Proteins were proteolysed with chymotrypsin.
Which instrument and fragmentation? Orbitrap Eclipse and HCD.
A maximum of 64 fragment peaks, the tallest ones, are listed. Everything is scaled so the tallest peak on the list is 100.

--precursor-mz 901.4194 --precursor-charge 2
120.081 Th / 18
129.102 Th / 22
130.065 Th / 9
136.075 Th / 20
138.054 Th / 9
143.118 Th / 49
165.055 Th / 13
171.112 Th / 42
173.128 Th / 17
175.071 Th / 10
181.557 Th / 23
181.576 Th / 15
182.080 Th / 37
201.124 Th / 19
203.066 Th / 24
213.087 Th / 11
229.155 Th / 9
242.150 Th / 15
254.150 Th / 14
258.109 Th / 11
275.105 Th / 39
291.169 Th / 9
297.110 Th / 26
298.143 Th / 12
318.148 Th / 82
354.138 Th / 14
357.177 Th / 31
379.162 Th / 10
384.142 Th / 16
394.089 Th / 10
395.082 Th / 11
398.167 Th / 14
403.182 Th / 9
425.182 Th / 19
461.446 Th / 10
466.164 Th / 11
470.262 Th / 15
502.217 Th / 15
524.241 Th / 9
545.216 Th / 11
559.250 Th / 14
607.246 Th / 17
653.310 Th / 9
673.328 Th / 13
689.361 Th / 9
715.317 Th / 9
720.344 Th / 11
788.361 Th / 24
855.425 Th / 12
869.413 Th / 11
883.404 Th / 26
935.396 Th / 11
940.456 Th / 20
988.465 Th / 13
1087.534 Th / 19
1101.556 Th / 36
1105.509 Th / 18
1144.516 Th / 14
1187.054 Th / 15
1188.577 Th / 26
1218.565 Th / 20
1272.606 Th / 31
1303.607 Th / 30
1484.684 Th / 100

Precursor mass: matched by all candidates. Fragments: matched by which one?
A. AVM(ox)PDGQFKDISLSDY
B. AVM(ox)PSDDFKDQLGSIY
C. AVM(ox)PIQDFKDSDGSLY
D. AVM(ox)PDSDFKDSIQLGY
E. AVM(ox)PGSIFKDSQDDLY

Option: A; peptide: AVM(ox)PDGQFKDISLSDY. b and y ions with a match: 13 for A, 4 for B, 4 for C, 5 for D and 5 for E.

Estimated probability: 99%
Annotated peaks: 1484.684 y13, 318.148 b3, 143.118 a2, 171.112 b2, 182.080 y1, 1272.606 y11, 297.110 y2, 203.066 int. SD, 1218.565 b11, 940.456 y8, 136.075 imm. Y, 1087.534 y9, 201.124 int. IS, 1105.509 b10, 120.081 imm. F, 173.128 int. IS-CO, 384.142 y3, 398.167 int. PDGQ, 254.150 b3-CH4SO, 673.328 int. PDGQFK, 869.413 parent-CH4SO 2+, 213.087 int. PD, 175.071 int. SD-CO, 715.317 b7, 653.310 b12 2+, 403.182 int. SLSD